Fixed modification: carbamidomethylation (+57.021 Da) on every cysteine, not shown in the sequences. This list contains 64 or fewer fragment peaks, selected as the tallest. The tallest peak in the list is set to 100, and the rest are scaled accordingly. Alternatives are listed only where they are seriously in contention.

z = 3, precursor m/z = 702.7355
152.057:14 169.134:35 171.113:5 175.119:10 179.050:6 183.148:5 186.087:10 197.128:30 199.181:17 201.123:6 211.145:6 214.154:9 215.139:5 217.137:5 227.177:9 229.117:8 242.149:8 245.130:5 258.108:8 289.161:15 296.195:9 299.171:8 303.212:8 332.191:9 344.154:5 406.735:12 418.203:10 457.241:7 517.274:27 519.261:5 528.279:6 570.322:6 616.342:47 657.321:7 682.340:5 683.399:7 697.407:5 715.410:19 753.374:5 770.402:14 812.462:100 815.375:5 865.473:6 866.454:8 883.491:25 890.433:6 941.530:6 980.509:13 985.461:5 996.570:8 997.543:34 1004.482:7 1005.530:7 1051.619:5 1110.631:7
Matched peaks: 175.119 -> y1; 289.161 -> y2; 418.203 -> y3; 517.274 -> y4; 616.342 -> y5; 715.410 -> y6; 812.462 -> y7; 406.735 -> y7++; 997.543 -> y9; 1110.631 -> y10; 227.177 -> b2; 570.322 -> b5; 683.399 -> b6; 883.491 -> b8; 996.570 -> b9; 697.407 -> y6-H2O; 980.509 -> y9-NH3; 296.195 -> b3-H2O; 865.473 -> b8-H2O; 866.454 -> b8-NH3; 199.181 -> a2; 169.134 -> internal-PV-CO; 171.113 -> internal-LG; 186.087 -> internal-GQ; 197.128 -> internal-PV; 201.123 -> internal-IS; 214.154 -> internal-QL-CO; 229.117 -> internal-VE; 242.149 -> internal-QL; 299.171 -> internal-LGQ; 344.154 -> internal-SQQ; 457.241 -> internal-ISQQ
Possible identities:
* LISQQLAEILGQPVVVENR, probability 99%
Modifications: none
Calculated monoisotopic mass: 2105.1845 Da
Precursor error: +0.1 ppm
Share of listed intensity explained: 77%
Backbone bonds with an ion: 13 of 18
Taxon: Cupriavidus metallidurans
Order not fixed by the main ion series: S3-Q5, A7-E8, G11-Q12

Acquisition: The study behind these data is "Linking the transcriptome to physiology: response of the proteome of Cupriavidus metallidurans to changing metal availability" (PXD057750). Species of origin: Cupriavidus metallidurans CH34. Recorded for this sample: medium: Tris-buffered mineral salt medium with sodium gluconate. The digestion used trypsin. Acquisition details: instrument Orbitrap Exploris 480, fragmentation HCD.